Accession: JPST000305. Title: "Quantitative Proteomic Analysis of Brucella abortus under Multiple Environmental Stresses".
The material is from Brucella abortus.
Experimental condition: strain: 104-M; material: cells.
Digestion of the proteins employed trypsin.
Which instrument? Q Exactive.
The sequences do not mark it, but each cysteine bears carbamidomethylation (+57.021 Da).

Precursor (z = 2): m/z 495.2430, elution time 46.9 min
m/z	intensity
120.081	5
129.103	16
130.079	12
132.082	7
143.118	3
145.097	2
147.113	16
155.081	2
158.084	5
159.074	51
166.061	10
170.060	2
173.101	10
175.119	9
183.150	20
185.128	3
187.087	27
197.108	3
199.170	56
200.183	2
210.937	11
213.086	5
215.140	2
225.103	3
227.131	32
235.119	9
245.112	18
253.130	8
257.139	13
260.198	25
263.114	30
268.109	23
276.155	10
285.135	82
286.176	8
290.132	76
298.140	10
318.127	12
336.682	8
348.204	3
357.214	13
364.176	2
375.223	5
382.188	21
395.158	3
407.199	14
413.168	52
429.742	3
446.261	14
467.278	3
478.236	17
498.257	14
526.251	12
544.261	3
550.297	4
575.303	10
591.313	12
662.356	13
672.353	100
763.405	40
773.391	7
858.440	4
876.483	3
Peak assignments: 147.113: y1 +K; 260.198: y2 +L; 375.223: y3 +D; 446.261: y4 +A; 575.303: y5 +E; 672.353: y6 +P; 336.682: y6++; 858.440: y7 +W; 318.127: b2 +MW; 129.103: y1-H2O; 357.214: y3-H2O; 290.132: a2; 298.140: internal PEA; 413.168: internal PEAD; 526.251: internal PEADL
Peptide: MWPEADLK (confidence 0.99)
Calculated mass: 988.4688 Da; Intensity explained: 37%; Protein: Proline iminopeptidase (pip, Q57F44); Location: 282-289; Organism: Brucella abortus
Another precursor seems to contribute: LLTALAMEK, 2+, precursor 495.29. Ions: 276.155: y2; 407.199: y3; 478.236: y4; 591.313: y5; 662.356: y6; 763.405: y7; 876.483: y8